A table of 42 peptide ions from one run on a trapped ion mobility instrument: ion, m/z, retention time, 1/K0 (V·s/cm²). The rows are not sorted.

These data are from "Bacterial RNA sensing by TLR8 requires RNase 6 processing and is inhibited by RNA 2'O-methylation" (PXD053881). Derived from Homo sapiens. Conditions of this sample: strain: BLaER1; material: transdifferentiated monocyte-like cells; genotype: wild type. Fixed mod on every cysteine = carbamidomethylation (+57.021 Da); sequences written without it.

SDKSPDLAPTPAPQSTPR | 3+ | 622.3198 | 23.9 min | 0.884
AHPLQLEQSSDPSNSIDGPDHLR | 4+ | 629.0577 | 41.8 min | 0.865
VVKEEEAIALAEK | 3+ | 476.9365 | 33.2 min | 0.784
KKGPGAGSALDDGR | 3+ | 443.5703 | 4.4 min | 0.742
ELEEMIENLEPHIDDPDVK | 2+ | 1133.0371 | 81.6 min | 1.236
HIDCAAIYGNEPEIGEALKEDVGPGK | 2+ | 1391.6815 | 65.9 min | 1.378
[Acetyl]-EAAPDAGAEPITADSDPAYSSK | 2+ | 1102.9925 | 47.9 min | 1.178
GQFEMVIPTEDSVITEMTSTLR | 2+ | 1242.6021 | 91.4 min | 1.303
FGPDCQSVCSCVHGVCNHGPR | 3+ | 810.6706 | 35.0 min | 0.999
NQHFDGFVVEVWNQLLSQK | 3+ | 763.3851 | 91.5 min | 0.917
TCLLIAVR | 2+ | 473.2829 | 50.9 min | 0.841
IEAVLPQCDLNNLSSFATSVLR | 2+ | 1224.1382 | 90.9 min | 1.331
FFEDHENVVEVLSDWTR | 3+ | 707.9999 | 86.2 min | 0.855
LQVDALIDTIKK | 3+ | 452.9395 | 67.3 min | 0.767
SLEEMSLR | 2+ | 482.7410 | 35.0 min | 0.821
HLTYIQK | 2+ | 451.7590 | 9.0 min | 0.848
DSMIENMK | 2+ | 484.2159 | 25.3 min | 0.826
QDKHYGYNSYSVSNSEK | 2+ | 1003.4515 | 13.9 min | 1.126
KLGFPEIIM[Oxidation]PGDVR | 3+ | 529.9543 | 67.6 min | 0.805
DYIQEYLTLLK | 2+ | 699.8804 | 89.0 min | 0.978
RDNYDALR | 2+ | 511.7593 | 9.4 min | 0.876
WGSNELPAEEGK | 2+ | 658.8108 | 31.9 min | 0.923
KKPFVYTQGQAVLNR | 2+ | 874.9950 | 29.3 min | 1.090
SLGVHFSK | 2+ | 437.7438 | 18.0 min | 0.803
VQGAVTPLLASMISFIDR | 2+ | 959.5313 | 95.2 min | 1.148
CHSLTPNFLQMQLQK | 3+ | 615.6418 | 66.2 min | 0.828
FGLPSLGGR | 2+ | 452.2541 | 58.1 min | 0.759
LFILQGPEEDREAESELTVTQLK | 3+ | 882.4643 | 76.9 min | 0.980
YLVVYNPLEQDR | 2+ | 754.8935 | 70.6 min | 1.019
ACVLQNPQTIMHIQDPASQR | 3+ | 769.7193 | 62.3 min | 0.916
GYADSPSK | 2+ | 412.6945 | 5.8 min | 0.768
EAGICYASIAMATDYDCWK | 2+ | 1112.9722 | 81.9 min | 1.228
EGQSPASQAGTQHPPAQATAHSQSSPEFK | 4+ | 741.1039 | 20.1 min | 0.964
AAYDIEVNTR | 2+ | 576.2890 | 32.7 min | 0.893
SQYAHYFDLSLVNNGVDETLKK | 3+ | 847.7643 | 73.1 min | 1.074
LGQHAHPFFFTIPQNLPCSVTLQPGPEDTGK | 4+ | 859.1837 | 82.2 min | 0.918
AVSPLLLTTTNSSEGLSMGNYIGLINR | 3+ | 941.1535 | 89.1 min | 1.145
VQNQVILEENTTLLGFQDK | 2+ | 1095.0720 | 76.4 min | 1.240
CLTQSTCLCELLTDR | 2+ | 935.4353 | 73.9 min | 1.133
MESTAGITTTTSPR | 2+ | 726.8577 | 22.8 min | 1.024
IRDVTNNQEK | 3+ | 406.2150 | 3.1 min | 0.718
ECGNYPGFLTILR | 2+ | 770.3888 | 81.7 min | 1.018